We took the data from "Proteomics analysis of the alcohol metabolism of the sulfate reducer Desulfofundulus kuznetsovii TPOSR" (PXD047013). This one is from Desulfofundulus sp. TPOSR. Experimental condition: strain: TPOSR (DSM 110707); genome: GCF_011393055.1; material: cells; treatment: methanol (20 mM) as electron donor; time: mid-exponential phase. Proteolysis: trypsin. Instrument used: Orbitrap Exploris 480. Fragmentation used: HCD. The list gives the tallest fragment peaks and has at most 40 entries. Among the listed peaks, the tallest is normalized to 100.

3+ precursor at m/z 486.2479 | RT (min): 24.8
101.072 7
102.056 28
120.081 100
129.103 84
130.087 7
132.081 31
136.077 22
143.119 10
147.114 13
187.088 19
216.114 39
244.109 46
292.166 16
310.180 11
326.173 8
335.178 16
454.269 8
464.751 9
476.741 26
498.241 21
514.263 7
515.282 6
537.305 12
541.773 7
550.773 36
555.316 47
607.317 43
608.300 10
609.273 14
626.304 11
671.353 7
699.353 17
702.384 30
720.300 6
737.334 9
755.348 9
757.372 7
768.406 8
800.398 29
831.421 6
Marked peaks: 147.114 (y1+), 310.180 (y2+), 514.263 (y4+), 699.353 (y6+), 800.398 (y7+), 464.751 (y8++), 550.773 (y10++), 607.317 (y11++), 244.109 (b2+), 129.103 (y1-H2O+), 130.087 (y1-NH3+), 292.166 (y2-H2O+), 541.773 (y10-H2O++), 216.114 (a2+), 101.072 (immonium Q), 120.081 (immonium F), 136.077 (immonium Y)
Proposed peptide: GWLGDKTGQGFYK
Match probability: 0.99
Modifications: none; Molecular formula: C68H97N17O19; Monoisotopic mass: 1455.7147 Da; Explained intensity: 58%; Bonds covered: 8 of 12; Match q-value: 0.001; Source protein: 3-hydroxyacyl-CoA dehydrogenase (SAMN02745219_01818, A0A1M6GSR3); Neutral mass: 1455.722 Da